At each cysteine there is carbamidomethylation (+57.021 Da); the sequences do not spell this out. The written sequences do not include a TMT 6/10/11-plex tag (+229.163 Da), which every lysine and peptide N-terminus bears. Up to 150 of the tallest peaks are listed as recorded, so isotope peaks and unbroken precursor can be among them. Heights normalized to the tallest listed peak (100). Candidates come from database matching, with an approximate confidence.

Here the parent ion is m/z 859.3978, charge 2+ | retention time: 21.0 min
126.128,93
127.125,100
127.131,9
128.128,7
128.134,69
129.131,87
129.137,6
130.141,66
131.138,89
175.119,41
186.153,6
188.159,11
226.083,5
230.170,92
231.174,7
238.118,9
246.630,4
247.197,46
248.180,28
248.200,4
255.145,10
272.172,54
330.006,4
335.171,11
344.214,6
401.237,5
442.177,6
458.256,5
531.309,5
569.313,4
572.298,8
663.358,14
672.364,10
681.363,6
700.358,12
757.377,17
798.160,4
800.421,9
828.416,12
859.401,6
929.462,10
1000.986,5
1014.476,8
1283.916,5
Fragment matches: y1 +R 175.119, y2 +P 272.172, b2 +GG 344.214, b3 +G 401.237, b4 +G 458.256, b6 +GG 572.298, b7 +Q 700.358, b8 +G 757.377, b9 +A 828.416, b11 +EG 1014.476, y2-NH3 255.145, y7-H3PO4 663.358, a7 672.364, a9 800.421, precursor^2 859.401, tag ion 230.170, reporter 126.128, reporter 127.125, reporter 127.131, reporter 128.128, reporter 128.134, reporter 129.131, reporter 129.137, reporter 130.141, reporter 131.138, tag ion M+1 231.174
What it could be: {"GGGGGGQGAEGPPGT(ph)PR": 0.99}
Modifications: phosphorylation on T15
Formula: C64[13C]4H110N22[15N]O27P
Precursor mass error: +1.6 ppm
Matched intensity: 83%
Bonds covered: 10 of 16
Protein: Rho guanine nucleotide exchange factor 40 (ARHGEF40, Q8TER5)
Organism: Homo sapiens
Residues the ladder does not order: G1-G2, E10-G11, P12-T15

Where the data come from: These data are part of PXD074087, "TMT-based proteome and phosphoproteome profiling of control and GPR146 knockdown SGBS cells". Organism(s): Homo sapiens. Experimental condition: strain: SGBS; material: preadipocyte cells; extract: TiO2-enriched phosphopeptides; multiplexed conditions: control and GPR146 knockdown, 3 replicates each. Proteins were digested with trypsin. The measurements used Orbitrap Fusion Lumos as the mass spectrometer and HCD for fragmentation.